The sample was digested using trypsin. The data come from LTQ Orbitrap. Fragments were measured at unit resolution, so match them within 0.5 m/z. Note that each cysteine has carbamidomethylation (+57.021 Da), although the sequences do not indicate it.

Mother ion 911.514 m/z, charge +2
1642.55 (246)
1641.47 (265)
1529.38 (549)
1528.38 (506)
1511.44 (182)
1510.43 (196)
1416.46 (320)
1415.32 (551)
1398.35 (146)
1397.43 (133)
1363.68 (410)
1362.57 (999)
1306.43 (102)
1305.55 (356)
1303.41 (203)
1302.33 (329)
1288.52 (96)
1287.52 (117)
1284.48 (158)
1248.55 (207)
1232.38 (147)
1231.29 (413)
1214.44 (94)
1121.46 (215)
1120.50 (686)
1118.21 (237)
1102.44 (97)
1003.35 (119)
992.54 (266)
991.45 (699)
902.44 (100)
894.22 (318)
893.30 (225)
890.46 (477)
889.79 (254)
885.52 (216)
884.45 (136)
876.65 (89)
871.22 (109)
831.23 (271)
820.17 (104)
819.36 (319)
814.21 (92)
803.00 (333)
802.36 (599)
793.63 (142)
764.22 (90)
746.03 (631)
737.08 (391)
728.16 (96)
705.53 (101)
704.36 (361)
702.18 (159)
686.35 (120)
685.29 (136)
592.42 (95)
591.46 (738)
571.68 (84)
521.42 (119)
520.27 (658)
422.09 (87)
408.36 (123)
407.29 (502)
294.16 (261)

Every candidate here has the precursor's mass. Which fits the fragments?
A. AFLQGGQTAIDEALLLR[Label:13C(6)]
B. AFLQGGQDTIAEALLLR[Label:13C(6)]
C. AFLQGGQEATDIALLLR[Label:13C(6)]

Choose C, AFLQGGQEATDIALLLR[Label:13C(6)]. The matched b and y ions number 18 for A, 17 for B and 23 for C.

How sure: confident, 99%
Fragment assignments:
294.16,y2
407.29,y3
408.36,y3 iso1
520.27,y4
521.42,y4 iso1
591.46,y5
592.42,y5 iso1
685.29,b7-NH3
702.18,b7
704.36,y6
705.53,y6 iso1
746.03,y14²⁺
802.36,y15²⁺ or y7-NH3
814.21,b8-NH3
819.36,y7
820.17,y7 iso1
831.23,b8
991.45,y9
992.54,y9 iso1
1003.35,b10
1102.44,y10-H2O
1118.21,b11
1120.50,y10
1121.46,y10 iso1
1214.44,b12-NH3
1231.29,b12
1232.38,b12 iso1
1248.55,y11
1284.48,b13-H2O
1287.52,y12-H2O
1302.33,b13
1303.41,b13 iso1
1305.55,y12
1306.43,y12 iso1
1362.57,y13
1363.68,y13 iso1